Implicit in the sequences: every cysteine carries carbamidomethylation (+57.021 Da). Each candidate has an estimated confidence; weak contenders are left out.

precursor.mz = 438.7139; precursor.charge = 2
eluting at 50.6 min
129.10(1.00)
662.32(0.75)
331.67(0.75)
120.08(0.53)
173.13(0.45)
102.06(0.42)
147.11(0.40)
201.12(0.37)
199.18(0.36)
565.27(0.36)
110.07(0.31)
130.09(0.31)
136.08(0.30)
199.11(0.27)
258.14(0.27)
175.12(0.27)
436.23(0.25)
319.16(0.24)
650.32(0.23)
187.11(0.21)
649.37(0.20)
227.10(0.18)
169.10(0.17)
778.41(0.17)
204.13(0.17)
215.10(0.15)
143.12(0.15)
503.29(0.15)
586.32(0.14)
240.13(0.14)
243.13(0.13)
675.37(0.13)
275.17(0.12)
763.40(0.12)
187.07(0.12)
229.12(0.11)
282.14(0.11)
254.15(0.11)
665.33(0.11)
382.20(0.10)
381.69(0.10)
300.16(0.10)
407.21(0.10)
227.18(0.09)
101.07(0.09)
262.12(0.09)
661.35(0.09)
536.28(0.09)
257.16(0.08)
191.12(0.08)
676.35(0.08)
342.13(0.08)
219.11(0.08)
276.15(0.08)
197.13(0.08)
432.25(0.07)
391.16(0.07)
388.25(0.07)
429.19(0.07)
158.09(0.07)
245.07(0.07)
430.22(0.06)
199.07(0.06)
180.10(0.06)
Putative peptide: TPTESWR [very likely, 85%]
Modifications: none
Calculated monoisotopic mass: 875.4137 Da
Precursor mass error: -0.6 ppm
Matched intensity: 11%
Cleavages seen: 4 of 6
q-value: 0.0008
Organism: Mus musculus
Precursor neutral mass: 875.413 Da
Ions assigned:
175.12: y1
199.11: b2
300.16: b3
429.19: b4
158.09: y1-NH3
430.22: y3-H2O
282.14: b3-H2O
102.06: imm. E

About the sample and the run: Sample origin: Mus musculus. Experimental condition: genotype: wild type; material: lung; extract: integral membrane fraction (carbonate-extracted); time: adult. Proteins were subjected to digestion with trypsin.